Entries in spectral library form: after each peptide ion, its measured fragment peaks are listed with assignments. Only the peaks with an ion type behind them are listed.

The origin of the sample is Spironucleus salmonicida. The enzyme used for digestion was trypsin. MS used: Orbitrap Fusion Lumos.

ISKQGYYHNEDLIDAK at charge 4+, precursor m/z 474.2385
129.102 100 y1-18
130.086 18 y1-17
136.075 17 imm(Y)
147.112 32 y1
201.123 12 b2
216.133 30 SK internal
218.149 73 y2
333.175 44 y3
446.258 25 y4
527.760 6 y9(2+)
559.341 6 y5
565.275 7 y14(3+)
659.790 7 b11-17(2+)
668.299 49 b11(2+)
719.333 15 y12(2+)
774.352 22 y13-18(2+)
774.851 33 y13-17(2+)
917.455 19 y8
Confidence in the match: 99%

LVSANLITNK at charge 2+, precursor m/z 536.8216
129.102 2 y1-18
185.164 51 a2
213.159 16 b2
228.134 2 NL internal
261.155 7 y2
273.118 11 SAN internal
282.180 2 b3-18
299.171 2 ANL internal
362.203 24 y3
386.203 18 SANL internal
475.286 15 y4
588.371 6 y5
702.412 13 y6
773.448 6 y7
842.471 4 y8-18
843.457 4 y8-17
860.482 100 y8
959.547 12 y9
Confidence in the match: 99%

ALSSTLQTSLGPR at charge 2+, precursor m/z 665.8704
157.133 38 a2
185.128 26 b2
272.159 9 b3
329.192 19 y3
442.227 9 b5-18
529.308 12 y5
630.356 55 y6
740.399 7 y7-18
758.413 100 y7
871.500 60 y8
972.548 33 y9
1059.574 19 b11
1146.612 94 y11
Confidence in the match: 99%